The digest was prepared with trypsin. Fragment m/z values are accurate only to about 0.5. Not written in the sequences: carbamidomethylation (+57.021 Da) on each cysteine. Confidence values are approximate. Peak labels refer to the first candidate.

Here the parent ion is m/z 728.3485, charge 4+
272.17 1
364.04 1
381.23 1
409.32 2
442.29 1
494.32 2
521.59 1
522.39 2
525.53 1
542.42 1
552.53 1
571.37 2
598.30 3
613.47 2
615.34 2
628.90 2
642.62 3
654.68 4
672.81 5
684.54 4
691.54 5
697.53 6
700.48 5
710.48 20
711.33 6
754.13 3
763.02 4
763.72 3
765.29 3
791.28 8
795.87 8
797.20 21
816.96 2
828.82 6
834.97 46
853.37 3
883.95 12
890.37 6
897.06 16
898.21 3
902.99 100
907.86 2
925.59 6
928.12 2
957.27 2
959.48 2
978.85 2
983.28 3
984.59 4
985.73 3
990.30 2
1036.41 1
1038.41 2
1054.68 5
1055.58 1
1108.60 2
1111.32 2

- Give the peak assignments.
  522.39: b5+, 672.81: y12++, 710.48: b13++, 795.87: y14++, 797.20: y21+++, 834.97: y22+++, 853.37: y15++, 883.95: y23+++, 897.06: y16++, 902.99: y24+++, 925.59: y17++, 1054.68: b19++, 1108.60: y10+

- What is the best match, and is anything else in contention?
  GFGFIER[Label:13C(6)15N(4)]EDGSDVFVHFSAIAEDGYK[Label:13C(6)15N(2)] - confident

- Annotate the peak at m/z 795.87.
  The peak at m/z 795.87 is the ion y14++, which here means the last 14 residues (VFVHFSAIAEDGYK), charge 2+.

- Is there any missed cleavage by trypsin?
  Missed sites: 0.